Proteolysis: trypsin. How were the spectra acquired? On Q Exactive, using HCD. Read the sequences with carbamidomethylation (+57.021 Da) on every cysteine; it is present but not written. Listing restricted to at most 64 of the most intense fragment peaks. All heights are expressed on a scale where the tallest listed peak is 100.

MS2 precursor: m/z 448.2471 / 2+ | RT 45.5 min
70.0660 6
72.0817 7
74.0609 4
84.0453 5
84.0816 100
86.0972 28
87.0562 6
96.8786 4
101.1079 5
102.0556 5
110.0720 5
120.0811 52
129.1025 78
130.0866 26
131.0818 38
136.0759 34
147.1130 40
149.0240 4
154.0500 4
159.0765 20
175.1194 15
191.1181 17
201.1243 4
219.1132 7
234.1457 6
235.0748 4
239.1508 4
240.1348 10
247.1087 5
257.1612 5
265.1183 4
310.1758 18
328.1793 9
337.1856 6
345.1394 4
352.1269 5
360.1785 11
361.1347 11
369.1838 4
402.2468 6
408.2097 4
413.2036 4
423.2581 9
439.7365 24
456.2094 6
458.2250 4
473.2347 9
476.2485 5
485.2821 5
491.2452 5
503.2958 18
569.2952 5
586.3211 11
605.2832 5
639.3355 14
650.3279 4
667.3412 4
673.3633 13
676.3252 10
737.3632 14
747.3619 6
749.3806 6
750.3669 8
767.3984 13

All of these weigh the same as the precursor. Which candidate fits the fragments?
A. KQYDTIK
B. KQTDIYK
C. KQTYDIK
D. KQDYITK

Choice B, KQTDIYK.

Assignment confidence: secure
Matched peaks:
74.0609 imm. T
84.0453 imm. Q-NH3
84.0816 imm. K-NH3
86.0972 imm. L/I
101.1079 a1
129.1025 y1-H2O
130.0866 y1-NH3
136.0759 imm. Y
147.1130 y1
239.1508 b2-H2O
240.1348 b2-NH3
257.1612 b2
310.1758 y2
345.1394 int. QTD
423.2581 y3
439.7365 parent-NH3²⁺
456.2094 b4-NH3
458.2250 int. QTDI
473.2347 b4
569.2952 b5-NH3
586.3211 b5
639.3355 y5
749.3806 b6
750.3669 y6-NH3
767.3984 y6